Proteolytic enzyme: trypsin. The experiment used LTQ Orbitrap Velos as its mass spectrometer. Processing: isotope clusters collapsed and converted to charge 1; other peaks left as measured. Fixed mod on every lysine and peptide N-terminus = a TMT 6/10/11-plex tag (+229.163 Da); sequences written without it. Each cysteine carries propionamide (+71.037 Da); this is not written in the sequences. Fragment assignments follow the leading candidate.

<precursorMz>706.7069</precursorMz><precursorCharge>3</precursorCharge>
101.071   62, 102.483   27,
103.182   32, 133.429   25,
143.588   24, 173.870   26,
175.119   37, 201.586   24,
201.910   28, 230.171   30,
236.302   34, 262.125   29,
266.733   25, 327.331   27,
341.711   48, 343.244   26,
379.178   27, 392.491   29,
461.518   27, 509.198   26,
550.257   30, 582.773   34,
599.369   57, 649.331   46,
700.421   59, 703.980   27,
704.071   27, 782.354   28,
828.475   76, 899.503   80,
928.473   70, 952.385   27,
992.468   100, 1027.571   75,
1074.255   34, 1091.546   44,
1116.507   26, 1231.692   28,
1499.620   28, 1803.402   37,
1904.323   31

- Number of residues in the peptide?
  Number of residues: 16.

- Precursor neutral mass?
  The calculation (m/z − 1.00728) × 3 returns 2117.099 Da.

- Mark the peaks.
  175.119	y1 +R
550.257	y4 +DIM(+15.99)
649.331	y5 +V
992.468	y8 +DEV
1091.546	y9 +V
599.369	b3 +LQQ
700.421	b4 +T
828.475	b5 +Q
899.503	b6 +A
1027.571	b7 +Q
928.473	y8-CH4SO
101.071	immonium Q
230.171	intact tag

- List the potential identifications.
  LQQTQAQVDEVVDIM(+15.99)R 0.99

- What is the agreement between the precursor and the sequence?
  Calculated m/z: 706.7069; error: 0.0 ppm.

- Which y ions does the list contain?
  y1, y4, y5, y8 and y9.